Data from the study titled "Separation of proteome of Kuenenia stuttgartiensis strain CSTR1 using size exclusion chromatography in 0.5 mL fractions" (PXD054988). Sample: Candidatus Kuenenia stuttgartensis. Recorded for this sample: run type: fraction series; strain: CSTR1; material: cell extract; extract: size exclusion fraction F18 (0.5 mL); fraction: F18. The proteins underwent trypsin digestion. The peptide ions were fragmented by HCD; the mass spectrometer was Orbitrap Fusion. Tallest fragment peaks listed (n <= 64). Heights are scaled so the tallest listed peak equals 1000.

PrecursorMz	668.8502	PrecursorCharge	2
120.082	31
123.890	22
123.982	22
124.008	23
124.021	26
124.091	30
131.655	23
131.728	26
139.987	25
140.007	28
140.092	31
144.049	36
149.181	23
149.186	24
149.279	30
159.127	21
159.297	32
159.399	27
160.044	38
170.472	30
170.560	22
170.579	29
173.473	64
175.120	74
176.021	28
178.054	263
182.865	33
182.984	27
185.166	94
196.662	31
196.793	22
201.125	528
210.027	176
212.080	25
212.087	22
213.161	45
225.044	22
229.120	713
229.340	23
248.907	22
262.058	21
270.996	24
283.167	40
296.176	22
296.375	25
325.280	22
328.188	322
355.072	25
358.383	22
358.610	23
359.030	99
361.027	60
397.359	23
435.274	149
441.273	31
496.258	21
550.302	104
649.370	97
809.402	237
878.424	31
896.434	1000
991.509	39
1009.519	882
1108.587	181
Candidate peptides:
  DLVLSC[Carbamidomethyl]VDFIR, probability 99%
Modifications: carbamidomethylation on C6
Calculated monoisotopic mass: 1335.6857 Da
Error: +0.1 ppm
Intensity explained: 73%
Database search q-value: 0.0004
From protein: Hemerythrin HHE cation binding domain protein (KsCSTR_40340, Q1Q7N9)
Residues the ladder does not order: D1-L2, F9-I10
Assigned peaks:
y1+ +R	175.120
y3+ +FI	435.274
y4+ +D	550.302
y5+ +V	649.370
y6+ +C[Carbamidomethyl]	809.402
y7+ +S	896.434
y8+ +L	1009.519
y9+ +V	1108.587
b2+ +DL	229.120
b3+ +V	328.188
b4+ +L	441.273
y7-H2O+	878.424
y8-H2O+	991.509
y8-H2O++	496.258
a2+	201.125
internal-LV-CO	185.166
internal-LV	213.161
imm. F	120.082